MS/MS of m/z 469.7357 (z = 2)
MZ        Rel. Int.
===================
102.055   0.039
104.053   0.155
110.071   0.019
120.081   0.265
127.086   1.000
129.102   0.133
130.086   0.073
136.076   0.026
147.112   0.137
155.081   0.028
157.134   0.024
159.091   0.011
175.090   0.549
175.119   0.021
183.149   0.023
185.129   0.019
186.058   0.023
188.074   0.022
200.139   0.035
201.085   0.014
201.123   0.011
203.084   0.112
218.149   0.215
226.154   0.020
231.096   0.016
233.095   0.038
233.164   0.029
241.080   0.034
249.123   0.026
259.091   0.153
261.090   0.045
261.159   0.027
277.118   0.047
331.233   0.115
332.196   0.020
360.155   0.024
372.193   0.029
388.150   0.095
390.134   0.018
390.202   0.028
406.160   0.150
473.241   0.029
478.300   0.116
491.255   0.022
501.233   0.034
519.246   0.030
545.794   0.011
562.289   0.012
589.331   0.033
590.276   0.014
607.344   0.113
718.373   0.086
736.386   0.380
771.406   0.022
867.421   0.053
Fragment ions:
102.055,E immonium
104.053,M immonium
120.081,F immonium
129.102,y1-H2O
130.086,y1-NH3
147.112,y1
157.134,int. LA-CO
175.090,a2
185.129,int. LA
200.139,y2-H2O
201.123,y2-NH3
203.084,b2
218.149,y2
231.096,int. EE-CO
233.095,int. ME-CO
233.164,int. FL-CO
241.080,int. EE-H2O
249.123,int. EF-CO
259.091,int. EE
261.090,int. ME
261.159,int. FL
277.118,int. EF
331.233,y3
332.196,int. FLA
372.193,int. EFL-H2O
388.150,int. EEF-H2O
390.134,int. MEE
390.202,int. EFL
406.160,int. EEF
478.300,y4
519.246,int. EEFL
589.331,y5-H2O
607.344,y5
718.373,y6-H2O
736.386,y6
867.421,y7
First choice: AMEEFLAK - 99%
Modifications: none
Molecular formula: C42H67N9O13S
Monoisotopic mass: 937.4579 Da
Error: -1.1 ppm
Explained intensity: 72%
Bonds covered: 7 of 7
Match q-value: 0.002
Precursor neutral mass: 937.457 Da
Order not fixed by the main ion series: none

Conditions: Cleavage enzyme: trypsin. Acquisition was done on Q Exactive.